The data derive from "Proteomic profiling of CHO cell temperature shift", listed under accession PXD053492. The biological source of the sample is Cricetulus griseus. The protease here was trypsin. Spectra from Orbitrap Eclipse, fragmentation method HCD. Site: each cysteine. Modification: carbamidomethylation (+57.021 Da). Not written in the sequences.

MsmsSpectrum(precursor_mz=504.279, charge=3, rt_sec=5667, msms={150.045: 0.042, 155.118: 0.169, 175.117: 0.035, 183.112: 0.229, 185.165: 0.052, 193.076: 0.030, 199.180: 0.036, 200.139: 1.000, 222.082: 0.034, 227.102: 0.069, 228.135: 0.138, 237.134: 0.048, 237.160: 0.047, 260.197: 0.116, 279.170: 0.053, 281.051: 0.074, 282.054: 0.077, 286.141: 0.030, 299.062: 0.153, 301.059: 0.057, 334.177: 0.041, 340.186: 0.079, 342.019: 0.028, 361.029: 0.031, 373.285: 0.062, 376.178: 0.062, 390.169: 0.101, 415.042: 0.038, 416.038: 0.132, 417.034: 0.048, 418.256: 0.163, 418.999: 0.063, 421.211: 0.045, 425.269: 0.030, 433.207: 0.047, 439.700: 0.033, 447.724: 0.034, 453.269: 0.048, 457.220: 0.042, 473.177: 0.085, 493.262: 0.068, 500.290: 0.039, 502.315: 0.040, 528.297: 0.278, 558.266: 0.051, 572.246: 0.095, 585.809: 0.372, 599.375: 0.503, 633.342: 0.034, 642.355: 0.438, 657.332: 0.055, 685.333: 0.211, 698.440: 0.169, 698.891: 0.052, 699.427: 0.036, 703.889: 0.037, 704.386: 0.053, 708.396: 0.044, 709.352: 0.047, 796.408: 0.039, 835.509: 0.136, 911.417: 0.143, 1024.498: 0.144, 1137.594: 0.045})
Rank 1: NLLDGYHVPELIK - confident
Chemical formula: C70H111N17O20
Calculated monoisotopic mass: 1509.8191 Da
Bonds covered: 10 of 12
From protein: Leucine-rich PPR motif-containing protein, mitochondrial (Lrpprc, G3GV47)
Species: Cricetulus griseus
Observed mass: 1509.815 Da
Annotation:
  200.139 a2
  227.102 int PE
  228.135 b2
  237.134 int HV
  260.197 y2
  286.141 int LDG
  340.186 int PEL
  373.285 y3
  418.256 y7²⁺
  447.724 b8-H2O²⁺
  453.269 int PELI
  457.220 int GYHV
  473.177 int DGYH
  502.315 y4
  528.297 y9²⁺
  585.809 y10²⁺
  599.375 y5
  633.342 y11-H2O²⁺
  642.355 y11²⁺
  698.440 y6
  698.891 y12²⁺
  835.509 y7